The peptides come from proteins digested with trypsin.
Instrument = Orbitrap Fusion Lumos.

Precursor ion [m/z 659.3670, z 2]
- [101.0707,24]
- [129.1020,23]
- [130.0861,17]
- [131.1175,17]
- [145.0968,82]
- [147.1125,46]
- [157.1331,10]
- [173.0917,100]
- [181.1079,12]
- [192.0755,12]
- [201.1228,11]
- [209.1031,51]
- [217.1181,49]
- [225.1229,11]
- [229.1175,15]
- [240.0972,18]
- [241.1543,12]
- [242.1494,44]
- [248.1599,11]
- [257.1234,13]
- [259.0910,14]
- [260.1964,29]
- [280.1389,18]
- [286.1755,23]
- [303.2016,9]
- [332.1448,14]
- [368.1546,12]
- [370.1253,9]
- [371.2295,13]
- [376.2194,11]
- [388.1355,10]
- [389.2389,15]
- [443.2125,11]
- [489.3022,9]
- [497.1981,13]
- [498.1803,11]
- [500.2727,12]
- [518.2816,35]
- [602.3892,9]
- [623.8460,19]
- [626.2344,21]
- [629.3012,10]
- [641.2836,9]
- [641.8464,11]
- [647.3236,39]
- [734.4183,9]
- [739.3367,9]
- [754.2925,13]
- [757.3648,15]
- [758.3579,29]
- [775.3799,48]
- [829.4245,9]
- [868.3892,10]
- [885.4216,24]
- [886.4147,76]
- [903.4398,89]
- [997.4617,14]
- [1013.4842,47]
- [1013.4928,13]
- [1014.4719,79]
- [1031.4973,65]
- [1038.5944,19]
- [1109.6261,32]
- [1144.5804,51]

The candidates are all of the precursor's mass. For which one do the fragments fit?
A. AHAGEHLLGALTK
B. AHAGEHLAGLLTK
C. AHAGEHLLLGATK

Choose C, AHAGEHLLLGATK.

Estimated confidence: 0.99
Labelled peaks: y(1)-H2O at 129.1020 | y(1)-NH3 at 130.0861 | y(1) at 147.1125 | a(2) at 181.1079 | b(2) at 209.1031 | y(2) at 248.1599 | b(3) at 280.1389 | y(4) at 376.2194 | y(5) at 489.3022 | b(10)++ at 500.2727 | y(6) at 602.3892 | y(12)++ at 623.8460 | b(8) at 829.4245 | y(10) at 1038.5944 | y(11) at 1109.6261
Looks chimeric with: TALQQQEEEIK [z=2] - b(2) at 173.0917 | y(2) at 260.1964 | b(3) at 286.1755 | y(3) at 389.2389 | y(4) at 518.2816 | y(5) at 647.3236 | y(6) at 775.3799 | y(7) at 903.4398 | y(8) at 1031.4973 | y(9) at 1144.5804